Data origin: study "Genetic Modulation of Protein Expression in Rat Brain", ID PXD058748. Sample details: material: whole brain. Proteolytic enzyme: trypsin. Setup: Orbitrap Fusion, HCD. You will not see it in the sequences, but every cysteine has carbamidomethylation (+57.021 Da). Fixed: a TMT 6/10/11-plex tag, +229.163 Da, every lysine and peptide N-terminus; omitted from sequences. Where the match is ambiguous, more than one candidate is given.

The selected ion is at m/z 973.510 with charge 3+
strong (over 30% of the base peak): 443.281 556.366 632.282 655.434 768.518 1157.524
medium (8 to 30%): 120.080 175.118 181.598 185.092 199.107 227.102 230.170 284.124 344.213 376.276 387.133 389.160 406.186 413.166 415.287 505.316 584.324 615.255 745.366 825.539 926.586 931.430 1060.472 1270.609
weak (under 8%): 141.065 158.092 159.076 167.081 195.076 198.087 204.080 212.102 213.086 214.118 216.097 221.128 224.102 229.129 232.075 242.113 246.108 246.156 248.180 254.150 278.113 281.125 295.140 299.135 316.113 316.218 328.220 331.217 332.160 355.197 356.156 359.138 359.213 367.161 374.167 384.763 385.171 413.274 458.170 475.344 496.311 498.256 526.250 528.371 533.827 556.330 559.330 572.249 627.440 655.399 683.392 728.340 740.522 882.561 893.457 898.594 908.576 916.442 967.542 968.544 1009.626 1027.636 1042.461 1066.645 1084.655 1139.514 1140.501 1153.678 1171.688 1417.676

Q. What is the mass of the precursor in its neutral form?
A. The value is 2917.508 Da, the product of (m/z − 1.00728) and 3.

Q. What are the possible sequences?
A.
  NVLVIGTTGSQTTFLPEGELPECAR	high

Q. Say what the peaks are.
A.
175.12	y1
246.16	y2
406.19	y3
632.28	y5
745.37	y6
931.43	y8
1060.47	y9
1157.52	y10
1270.61	y11
1417.68	y12
344.21	b1
443.28	b2
556.37	b3
655.43	b4
768.52	b5
825.54	b6
926.59	b7
1027.64	b8
1084.66	b9
1171.69	b10
158.09	y1-17
229.13	y2-17
389.16	y3-17
615.26	y5-17
728.34	y6-17
1042.46	y9-18
1139.51	y10-18
1140.50	y10-17
908.58	b7-18
1009.63	b8-18
1066.65	b9-18
1153.68	b10-18
316.22	a1
415.29	a2
528.37	a3
627.44	a4
740.52	a5
898.59	a7
141.07	GT-18 internal
159.08	GT internal
198.09	SQ-18 internal
199.11	PE-28 internal
204.08	CA-28 internal
216.10	SQ internal
227.10	PE internal
232.08	CA internal
246.11	TGS internal
284.12	PEG internal
316.11	EGE internal
374.17	TGSQ internal
387.13	PEC internal
413.17	PEGE internal
458.17	PECA internal
526.25	PEGEL internal
120.08	Imm-F
230.17	cleaved tag

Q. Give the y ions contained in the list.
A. y1, y2, y3, y5, y6, y8, y9, y10, y11 and y12.